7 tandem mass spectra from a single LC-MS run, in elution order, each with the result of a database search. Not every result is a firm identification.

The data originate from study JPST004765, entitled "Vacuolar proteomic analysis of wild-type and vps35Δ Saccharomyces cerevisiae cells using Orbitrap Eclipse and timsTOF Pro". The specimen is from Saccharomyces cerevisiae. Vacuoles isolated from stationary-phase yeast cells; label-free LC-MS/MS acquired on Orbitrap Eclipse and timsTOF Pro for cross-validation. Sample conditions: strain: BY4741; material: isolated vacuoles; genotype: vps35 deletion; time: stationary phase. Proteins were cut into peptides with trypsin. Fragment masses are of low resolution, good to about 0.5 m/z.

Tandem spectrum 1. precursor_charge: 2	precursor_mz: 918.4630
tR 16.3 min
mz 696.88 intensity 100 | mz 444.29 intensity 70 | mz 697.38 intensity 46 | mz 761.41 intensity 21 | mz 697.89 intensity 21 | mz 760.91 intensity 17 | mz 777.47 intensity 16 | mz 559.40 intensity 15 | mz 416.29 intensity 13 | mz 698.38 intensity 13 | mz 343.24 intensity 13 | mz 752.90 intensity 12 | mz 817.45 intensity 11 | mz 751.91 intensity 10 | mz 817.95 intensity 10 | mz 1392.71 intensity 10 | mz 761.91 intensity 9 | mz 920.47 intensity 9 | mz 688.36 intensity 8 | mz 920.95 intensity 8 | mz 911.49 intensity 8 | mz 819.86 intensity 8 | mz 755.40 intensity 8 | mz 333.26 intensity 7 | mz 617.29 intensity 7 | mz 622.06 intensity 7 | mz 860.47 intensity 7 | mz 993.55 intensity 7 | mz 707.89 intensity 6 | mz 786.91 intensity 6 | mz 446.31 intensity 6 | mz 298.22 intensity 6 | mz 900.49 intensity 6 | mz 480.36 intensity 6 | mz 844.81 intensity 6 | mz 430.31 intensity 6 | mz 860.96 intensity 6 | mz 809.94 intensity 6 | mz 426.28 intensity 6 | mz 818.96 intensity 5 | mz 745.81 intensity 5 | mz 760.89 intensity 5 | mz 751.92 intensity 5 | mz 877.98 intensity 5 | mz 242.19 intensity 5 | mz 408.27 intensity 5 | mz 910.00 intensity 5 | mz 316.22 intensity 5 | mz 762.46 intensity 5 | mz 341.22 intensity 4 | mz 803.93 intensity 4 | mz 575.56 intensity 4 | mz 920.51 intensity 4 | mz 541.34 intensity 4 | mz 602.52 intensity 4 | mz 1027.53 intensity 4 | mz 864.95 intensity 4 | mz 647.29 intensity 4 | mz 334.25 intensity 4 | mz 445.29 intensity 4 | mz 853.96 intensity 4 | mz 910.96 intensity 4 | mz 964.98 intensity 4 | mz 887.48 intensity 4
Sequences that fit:
1) TTLQPNSTSQ(deam)SMIGTLR: 0.45
2) TTLQPN(deam)STSQSMIGTLR: 0.40
Too few site-determining ions to place the modification firmly.
Marked peaks under the best match: 446.31 is y4; 559.40 is y5; 777.47 is y7; 993.55 is y9; 1392.71 is y13; 696.88 is y13++; 760.91 is y14++; 817.45 is y15++; 316.22 is b3; 444.29 is b4; 751.91 is y14-H2O++; 298.22 is b3-H2O; 426.28 is b4-H2O; 416.29 is a4; 445.29 is b4 M+1

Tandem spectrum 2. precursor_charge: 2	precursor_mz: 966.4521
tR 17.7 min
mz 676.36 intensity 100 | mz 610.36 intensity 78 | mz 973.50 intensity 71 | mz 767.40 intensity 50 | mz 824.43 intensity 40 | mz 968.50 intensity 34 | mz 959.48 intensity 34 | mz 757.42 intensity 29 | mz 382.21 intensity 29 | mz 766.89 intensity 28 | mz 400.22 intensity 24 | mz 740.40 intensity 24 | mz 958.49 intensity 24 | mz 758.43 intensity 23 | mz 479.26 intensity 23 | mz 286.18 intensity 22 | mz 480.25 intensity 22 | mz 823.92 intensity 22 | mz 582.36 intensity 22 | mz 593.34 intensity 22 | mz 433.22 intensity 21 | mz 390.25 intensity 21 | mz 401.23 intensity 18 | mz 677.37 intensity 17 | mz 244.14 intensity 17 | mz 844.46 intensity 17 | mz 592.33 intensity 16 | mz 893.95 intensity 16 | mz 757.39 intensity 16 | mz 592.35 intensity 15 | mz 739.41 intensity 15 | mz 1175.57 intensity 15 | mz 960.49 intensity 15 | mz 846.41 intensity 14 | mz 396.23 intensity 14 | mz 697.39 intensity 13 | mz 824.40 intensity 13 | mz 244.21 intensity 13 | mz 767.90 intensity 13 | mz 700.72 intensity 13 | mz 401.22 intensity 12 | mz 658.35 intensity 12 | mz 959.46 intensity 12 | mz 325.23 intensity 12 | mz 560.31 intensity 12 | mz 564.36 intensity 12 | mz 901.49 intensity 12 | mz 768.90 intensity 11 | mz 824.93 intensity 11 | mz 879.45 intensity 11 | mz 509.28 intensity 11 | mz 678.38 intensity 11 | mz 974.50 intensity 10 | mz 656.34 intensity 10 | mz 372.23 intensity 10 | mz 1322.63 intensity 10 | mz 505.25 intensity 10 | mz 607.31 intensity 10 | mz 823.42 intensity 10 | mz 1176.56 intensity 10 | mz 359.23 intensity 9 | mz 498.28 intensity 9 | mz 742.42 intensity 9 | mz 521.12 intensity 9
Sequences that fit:
1) EGVNPIFSDPEAPGYDPK: 0.99
Precursor mass error: -2.7 ppm; Bond coverage: 9 of 17; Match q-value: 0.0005
Marked peaks: 244.14 is y2; 359.23 is y3; 676.36 is y6; 973.50 is y9; 1175.57 is y11; 1322.63 is y12; 766.89 is y14++; 823.92 is y15++; 286.18 is b3; 400.22 is b4; 610.36 is b6; 757.42 is b7; 844.46 is b8; 959.48 is b9; 505.25 is y4-NH3; 658.35 is y6-H2O; 382.21 is b4-H2O; 479.26 is b5-H2O; 592.33 is b6-H2O; 593.34 is b6-NH3; 739.41 is b7-H2O; 740.40 is b7-NH3; 372.23 is a4; 582.36 is a6; 677.37 is y6 M+1; 960.49 is b9 M+1; 974.50 is y9 M+1; 1176.56 is y11 M+1

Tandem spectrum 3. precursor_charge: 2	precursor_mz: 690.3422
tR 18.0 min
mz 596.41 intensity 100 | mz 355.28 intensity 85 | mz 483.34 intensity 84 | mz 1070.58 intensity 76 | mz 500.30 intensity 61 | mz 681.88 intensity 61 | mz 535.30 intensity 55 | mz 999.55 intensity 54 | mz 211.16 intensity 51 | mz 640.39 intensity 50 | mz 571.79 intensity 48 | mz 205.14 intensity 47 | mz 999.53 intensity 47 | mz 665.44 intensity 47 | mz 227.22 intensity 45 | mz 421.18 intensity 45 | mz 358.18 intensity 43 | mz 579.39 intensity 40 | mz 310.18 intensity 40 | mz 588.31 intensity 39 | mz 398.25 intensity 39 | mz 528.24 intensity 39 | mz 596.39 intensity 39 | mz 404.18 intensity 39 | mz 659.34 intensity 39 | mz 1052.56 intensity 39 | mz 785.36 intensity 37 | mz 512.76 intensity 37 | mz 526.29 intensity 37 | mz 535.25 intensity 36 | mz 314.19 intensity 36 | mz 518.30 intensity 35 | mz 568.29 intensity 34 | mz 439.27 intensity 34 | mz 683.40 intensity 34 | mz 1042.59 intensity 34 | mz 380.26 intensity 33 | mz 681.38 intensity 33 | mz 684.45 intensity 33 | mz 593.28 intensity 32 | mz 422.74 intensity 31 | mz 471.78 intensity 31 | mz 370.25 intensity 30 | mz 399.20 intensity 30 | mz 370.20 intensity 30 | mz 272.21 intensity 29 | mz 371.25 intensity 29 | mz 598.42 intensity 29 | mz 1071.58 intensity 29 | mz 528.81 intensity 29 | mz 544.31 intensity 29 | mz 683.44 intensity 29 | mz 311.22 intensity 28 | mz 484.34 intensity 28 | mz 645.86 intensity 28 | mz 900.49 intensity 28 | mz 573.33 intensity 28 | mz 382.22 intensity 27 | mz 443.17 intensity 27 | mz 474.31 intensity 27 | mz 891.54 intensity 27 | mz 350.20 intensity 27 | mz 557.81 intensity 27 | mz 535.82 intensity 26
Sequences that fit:
1) LLQGALSSDGGAFGS: 0.99
Precursor mass error: -2.2 ppm; Bond coverage: 7 of 14; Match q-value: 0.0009
Marked peaks: 310.18 is y3; 227.22 is b2; 355.28 is b3; 483.34 is b5; 596.41 is b6; 683.40 is b7; 999.55 is b11; 1070.58 is b12; 579.39 is b6-NH3; 665.44 is b7-H2O; 1052.56 is b12-H2O; 681.38 is p-H2O++; 484.34 is b5 M+1; 1071.58 is b12 M+1

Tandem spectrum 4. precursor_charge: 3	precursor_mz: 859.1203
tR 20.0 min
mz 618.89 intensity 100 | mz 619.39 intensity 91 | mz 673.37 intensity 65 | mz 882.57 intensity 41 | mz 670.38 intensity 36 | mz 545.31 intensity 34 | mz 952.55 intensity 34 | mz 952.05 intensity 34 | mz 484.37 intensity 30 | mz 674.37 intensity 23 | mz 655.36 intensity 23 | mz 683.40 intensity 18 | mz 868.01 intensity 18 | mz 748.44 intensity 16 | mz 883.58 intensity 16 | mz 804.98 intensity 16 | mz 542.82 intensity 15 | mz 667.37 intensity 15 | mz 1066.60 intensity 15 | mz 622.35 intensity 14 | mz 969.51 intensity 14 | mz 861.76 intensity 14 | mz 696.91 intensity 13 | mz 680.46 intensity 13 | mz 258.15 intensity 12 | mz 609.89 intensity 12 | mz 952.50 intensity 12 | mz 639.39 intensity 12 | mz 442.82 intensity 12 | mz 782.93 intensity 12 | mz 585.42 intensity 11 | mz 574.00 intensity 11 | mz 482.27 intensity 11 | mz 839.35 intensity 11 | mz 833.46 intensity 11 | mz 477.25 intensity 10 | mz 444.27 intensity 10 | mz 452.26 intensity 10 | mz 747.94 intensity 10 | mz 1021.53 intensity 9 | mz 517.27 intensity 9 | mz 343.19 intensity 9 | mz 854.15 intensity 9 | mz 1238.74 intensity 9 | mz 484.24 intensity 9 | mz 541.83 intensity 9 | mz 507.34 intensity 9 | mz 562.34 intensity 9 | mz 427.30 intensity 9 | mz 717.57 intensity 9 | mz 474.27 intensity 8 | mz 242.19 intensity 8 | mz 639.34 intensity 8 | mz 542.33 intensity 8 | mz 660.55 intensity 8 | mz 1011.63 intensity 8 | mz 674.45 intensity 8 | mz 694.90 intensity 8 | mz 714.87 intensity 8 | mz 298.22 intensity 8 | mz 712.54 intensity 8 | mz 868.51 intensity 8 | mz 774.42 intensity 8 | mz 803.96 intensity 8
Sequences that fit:
1) MALQTQPAQLQEPQEPLSTLRPV: 0.99
Precursor mass error: -3.3 ppm; Bond coverage: 11 of 22; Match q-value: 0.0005
Marked peaks: 484.37 is y4; 585.42 is y5; 882.57 is y8; 1011.63 is y9; 618.89 is y11++; 683.40 is y12++; 803.96 is y14++; 868.01 is y15++; 952.05 is y17++; 1066.60 is y19++; 444.27 is b4; 545.31 is b5; 673.37 is b6; 969.51 is b9; 670.38 is b12++; 782.93 is b14++; 298.22 is b3-H2O; 517.27 is a5; 655.36 is b6-H2O or y6-NH3; 674.37 is b6 M+1; 883.58 is y8 M+1

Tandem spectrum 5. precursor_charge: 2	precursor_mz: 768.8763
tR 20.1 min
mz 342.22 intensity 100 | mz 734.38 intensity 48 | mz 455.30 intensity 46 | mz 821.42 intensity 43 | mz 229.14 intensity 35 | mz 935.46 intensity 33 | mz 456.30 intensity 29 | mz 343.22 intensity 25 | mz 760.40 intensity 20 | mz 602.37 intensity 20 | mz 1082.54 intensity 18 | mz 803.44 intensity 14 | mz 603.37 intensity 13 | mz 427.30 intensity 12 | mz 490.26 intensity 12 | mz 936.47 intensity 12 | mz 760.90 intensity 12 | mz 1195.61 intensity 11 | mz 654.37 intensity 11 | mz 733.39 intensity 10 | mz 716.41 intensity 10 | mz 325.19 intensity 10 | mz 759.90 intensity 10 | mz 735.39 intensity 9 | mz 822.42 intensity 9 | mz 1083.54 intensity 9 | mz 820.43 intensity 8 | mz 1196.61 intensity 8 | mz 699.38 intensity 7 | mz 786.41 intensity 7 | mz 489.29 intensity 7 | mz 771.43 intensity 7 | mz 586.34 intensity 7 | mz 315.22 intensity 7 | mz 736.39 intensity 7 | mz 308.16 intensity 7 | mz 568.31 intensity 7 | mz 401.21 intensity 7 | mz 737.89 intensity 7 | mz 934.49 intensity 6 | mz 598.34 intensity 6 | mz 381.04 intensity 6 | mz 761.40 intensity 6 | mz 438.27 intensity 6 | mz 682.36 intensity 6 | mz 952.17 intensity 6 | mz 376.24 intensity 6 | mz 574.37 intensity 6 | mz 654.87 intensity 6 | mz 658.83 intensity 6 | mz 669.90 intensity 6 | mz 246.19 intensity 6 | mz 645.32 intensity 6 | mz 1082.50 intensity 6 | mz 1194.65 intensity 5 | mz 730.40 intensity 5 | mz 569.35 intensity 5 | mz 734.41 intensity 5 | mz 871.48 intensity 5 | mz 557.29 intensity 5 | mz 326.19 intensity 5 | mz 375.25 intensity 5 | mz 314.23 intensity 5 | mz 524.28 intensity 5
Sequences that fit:
1) NNILFNSPFN(deam)EAR: 0.95
Precursor mass error: +0.8 ppm; Bond coverage: 9 of 12; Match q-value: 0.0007
Marked peaks: 246.19 is y2; 375.25 is y3; 490.26 is y4; 734.38 is y6; 821.42 is y7; 935.46 is y8; 1082.54 is y9; 1195.61 is y10; 598.34 is y10++; 654.87 is y11++; 229.14 is b2; 342.22 is b3; 455.30 is b4; 602.37 is b5; 716.41 is b6; 803.44 is b7; 325.19 is b3-NH3; 438.27 is b4-NH3; 699.38 is b6-NH3; 786.41 is b7-NH3; 314.23 is a3; 427.30 is a4; 574.37 is a5; 759.90 is p-H2O++; 822.42 is y7 M+1; 936.47 is y8 M+1; 1083.54 is y9 M+1; 1196.61 is y10 M+1

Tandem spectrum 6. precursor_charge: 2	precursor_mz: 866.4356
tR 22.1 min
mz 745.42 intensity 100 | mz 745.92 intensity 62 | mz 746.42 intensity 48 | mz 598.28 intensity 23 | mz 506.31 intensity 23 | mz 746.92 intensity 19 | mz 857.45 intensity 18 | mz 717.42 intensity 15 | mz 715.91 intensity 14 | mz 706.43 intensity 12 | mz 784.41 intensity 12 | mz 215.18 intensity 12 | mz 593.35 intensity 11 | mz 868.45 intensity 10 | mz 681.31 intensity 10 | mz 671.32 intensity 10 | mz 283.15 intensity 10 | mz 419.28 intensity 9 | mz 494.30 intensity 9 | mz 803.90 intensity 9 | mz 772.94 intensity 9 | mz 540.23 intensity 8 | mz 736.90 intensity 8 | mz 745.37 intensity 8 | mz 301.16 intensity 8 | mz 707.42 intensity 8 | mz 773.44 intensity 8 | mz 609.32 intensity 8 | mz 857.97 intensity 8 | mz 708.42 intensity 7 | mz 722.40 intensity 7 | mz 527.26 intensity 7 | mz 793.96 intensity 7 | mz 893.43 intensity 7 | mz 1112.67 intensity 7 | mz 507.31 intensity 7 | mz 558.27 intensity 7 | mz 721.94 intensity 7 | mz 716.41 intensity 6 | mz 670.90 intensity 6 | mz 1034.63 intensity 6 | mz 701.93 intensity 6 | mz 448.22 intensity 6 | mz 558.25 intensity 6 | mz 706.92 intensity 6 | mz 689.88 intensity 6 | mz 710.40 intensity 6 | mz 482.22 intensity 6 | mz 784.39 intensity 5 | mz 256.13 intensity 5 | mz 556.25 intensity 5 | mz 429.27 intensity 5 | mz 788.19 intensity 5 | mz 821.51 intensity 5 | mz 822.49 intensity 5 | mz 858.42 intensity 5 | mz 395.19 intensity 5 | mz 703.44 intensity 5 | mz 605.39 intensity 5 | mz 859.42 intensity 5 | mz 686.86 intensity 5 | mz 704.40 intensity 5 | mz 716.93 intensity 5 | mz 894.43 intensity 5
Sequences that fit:
1) GENPEAVNVVIDAFEK at M+1: 0.99
Bond coverage: 9 of 15; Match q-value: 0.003
Marked peaks: 494.30 is y4; 609.32 is y5; 722.40 is y6; 821.51 is y7; 1034.63 is y9; 715.91 is y13++; 772.94 is y14++; 301.16 is b3; 527.26 is b5; 598.28 is b6; 283.15 is b3-H2O; 893.43 is b9-NH3; 894.43 is b9-NH3 M+1

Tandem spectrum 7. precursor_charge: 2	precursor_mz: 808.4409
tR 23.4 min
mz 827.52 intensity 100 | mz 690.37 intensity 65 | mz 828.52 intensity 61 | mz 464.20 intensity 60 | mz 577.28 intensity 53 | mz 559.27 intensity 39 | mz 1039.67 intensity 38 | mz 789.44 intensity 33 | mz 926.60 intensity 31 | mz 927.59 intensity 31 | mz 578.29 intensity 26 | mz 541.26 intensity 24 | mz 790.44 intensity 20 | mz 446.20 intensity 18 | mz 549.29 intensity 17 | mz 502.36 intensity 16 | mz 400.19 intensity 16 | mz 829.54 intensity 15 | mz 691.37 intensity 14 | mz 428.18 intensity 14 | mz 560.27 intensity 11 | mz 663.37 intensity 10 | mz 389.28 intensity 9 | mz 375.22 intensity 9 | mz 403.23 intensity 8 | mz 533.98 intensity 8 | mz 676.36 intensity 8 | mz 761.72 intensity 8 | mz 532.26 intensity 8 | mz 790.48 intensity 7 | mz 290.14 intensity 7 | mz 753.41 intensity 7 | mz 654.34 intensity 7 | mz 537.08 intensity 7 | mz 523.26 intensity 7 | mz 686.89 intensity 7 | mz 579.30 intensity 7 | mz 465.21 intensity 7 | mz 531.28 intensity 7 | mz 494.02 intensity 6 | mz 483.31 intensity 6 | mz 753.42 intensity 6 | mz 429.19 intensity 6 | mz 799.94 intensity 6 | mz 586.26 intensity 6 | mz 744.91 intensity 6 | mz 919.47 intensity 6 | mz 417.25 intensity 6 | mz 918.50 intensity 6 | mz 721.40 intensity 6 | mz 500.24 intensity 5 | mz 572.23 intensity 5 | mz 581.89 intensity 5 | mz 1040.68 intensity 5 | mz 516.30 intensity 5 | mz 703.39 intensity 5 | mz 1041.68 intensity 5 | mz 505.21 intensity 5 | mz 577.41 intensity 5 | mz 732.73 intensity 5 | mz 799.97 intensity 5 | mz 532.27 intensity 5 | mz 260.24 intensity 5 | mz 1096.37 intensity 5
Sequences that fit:
1) SSSSDIIVPDLIELK: 0.99
Precursor mass error: -2.7 ppm; Bond coverage: 8 of 14; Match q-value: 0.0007
Marked peaks: 260.24 is y2; 389.28 is y3; 502.36 is y4; 827.52 is y7; 926.60 is y8; 1039.67 is y9; 721.40 is y13++; 464.20 is b5; 577.28 is b6; 690.37 is b7; 789.44 is b8; 446.20 is b5-H2O; 559.27 is b6-H2O; 549.29 is a6; 465.21 is b5 M+1; 560.27 is b6-H2O M+1; 691.37 is b7 M+1; 790.44 is b8 M+1; 828.52 is y7 M+1; 1040.68 is y9 M+1